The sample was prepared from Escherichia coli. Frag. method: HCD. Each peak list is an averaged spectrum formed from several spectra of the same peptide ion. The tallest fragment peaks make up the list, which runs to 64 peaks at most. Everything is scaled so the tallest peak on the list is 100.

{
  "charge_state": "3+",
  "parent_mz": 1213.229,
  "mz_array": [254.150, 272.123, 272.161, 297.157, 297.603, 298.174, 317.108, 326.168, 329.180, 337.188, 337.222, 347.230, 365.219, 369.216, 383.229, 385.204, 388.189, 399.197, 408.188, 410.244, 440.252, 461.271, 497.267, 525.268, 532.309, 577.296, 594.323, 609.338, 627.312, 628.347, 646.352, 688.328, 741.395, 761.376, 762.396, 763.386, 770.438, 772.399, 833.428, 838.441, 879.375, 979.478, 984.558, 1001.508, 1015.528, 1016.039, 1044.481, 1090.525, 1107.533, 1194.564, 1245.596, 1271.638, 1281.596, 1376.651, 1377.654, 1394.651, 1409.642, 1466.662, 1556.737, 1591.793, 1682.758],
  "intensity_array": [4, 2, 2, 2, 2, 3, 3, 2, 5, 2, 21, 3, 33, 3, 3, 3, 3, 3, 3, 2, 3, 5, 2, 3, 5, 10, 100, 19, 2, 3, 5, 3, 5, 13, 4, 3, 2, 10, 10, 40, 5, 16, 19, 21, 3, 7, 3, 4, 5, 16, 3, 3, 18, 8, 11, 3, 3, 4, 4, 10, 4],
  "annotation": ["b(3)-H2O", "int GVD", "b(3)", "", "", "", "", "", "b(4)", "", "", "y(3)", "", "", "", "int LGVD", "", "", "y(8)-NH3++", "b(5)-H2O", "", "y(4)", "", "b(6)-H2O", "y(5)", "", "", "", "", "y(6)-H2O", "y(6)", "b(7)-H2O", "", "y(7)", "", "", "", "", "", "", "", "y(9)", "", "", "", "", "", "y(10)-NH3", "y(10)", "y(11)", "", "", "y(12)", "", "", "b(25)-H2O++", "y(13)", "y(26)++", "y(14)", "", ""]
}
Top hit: GTLGVDYKPGNWTFN[Deamidated]LN[Deamidated]SDFQSSQFADNANTVK
Certainty: 0.35
Alternatives: GTLGVDYKPGN[Deamidated]WTFN[Deamidated]LNSDFQSSQFADNANTVK - 0.30; GTLGVDYKPGN[Deamidated]WTFNLN[Deamidated]SDFQSSQFADNANTVK - 0.30
The doubt is over which residue is modified.
Organism: Escherichia coli